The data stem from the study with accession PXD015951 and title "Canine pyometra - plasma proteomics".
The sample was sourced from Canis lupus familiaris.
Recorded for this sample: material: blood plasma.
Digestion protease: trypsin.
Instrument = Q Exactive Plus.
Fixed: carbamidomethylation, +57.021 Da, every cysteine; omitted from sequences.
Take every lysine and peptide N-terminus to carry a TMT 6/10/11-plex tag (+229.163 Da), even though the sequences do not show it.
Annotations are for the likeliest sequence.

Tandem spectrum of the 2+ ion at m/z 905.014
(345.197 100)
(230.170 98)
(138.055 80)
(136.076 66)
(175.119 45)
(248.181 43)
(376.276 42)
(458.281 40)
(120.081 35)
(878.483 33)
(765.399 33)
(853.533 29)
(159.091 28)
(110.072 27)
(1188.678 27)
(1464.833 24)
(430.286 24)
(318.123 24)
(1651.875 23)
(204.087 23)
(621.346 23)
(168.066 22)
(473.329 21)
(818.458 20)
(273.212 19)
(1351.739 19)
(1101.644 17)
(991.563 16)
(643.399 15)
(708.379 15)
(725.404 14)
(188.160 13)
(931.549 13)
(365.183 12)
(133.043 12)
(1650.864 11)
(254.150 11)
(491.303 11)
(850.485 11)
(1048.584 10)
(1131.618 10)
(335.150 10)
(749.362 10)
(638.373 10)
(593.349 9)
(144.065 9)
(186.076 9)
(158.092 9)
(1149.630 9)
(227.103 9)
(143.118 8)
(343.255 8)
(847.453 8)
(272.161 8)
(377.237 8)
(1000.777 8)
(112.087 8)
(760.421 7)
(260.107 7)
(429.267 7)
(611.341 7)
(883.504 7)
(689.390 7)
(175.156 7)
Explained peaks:
112.087: imm(R-NH3)
133.043: imm(C(cam))
136.076: imm(Y)
158.092: y1-NH3
175.119: y1
230.170: cleaved tag
254.150: internal IGT-H2O
260.107: internal VC
272.161: internal IGT
318.123: y2-NH3
335.150: y2
345.197: b1
430.286: a2
458.281: b2
593.349: a3
621.346: b3
708.379: b4
765.399: b5
818.458: y7
850.485: a6
878.483: b6
931.549: y8
991.563: b7
1048.584: b8
1101.644: y10
1131.618: b9-H2O
1149.630: b9
1188.678: y11
1351.739: y12
1464.833: y13
Ranked matches: {"DLYSGLIGTLIVCR": "99%"}
Modified residues: only the fixed ones
Elemental formula: C78[13C]4H138N19[15N]O23S
Theoretical neutral mass: 1808.0069 Da
Explained intensity: 56%
Bonds covered: 11 of 13
Residues whose order the peaks leave open: L10-V12